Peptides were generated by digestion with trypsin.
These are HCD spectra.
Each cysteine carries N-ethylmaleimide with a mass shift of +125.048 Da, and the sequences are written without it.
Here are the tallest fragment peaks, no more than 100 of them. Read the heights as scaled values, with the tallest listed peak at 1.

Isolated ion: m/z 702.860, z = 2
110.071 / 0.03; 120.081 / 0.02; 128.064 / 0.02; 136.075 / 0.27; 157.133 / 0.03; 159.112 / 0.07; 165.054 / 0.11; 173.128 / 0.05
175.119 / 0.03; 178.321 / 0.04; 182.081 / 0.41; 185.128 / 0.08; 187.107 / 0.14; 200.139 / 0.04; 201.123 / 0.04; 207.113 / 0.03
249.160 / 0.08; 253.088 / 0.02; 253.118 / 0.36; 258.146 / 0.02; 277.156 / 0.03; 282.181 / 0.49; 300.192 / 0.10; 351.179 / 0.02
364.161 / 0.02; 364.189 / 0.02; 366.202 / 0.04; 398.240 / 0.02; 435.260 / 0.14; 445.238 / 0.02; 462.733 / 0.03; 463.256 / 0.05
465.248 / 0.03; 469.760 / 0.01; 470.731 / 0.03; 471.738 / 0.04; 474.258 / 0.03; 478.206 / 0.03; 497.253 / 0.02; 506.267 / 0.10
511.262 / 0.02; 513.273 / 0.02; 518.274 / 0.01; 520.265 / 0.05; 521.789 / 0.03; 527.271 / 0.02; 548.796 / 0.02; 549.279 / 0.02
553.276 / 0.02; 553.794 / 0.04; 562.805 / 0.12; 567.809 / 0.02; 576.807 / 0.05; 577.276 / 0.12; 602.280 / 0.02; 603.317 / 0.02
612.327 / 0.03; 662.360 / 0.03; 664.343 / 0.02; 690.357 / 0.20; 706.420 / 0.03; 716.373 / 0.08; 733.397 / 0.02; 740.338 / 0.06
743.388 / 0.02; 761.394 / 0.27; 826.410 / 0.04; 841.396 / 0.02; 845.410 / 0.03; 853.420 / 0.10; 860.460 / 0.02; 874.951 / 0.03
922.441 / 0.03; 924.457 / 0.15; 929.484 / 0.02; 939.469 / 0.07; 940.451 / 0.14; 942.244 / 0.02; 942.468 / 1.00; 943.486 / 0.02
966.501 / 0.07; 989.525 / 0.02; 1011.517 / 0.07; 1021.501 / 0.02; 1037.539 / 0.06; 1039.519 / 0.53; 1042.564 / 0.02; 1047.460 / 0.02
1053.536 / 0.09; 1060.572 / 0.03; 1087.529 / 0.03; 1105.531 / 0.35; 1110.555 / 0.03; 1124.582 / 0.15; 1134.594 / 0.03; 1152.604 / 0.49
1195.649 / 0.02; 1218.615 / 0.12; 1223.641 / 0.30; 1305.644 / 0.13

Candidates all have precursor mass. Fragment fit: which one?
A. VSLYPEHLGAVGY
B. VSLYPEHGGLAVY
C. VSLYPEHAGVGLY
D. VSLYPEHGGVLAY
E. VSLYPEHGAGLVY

D.

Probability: 99%
Fragment assignments:
mz,ion
182.08,y1+
253.12,y2+
366.20,y3+
716.37,y7+
845.41,y8+
942.47,y9+
471.74,y9++
1105.53,y10+
1218.62,y11+
1305.64,y12+
187.11,b2+
300.19,b3+
463.26,b4+
826.41,b7+
940.45,b9+
470.73,b9++
1039.52,b10+
520.27,b10++
1152.60,b11+
576.81,b11++
1223.64,b12+
612.33,b12++
924.46,y9-H2O+
462.73,y9-H2O++
1087.53,y10-H2O+
282.18,b3-H2O+
922.44,b9-H2O+
1021.50,b10-H2O+
511.26,b10-H2O++
1134.59,b11-H2O+
603.32,b12-H2O++
159.11,a2+
435.26,a4+
1195.65,a12+
157.13,internal LA-CO
173.13,internal SL-CO
185.13,internal LA
201.12,internal SL
249.16,internal LY-CO
277.16,internal LY
351.18,internal HGGV
364.16,internal PEH
364.19,internal SLY
478.21,internal PEHGG
577.28,internal PEHGGV
110.07,imm. H
136.08,imm. Y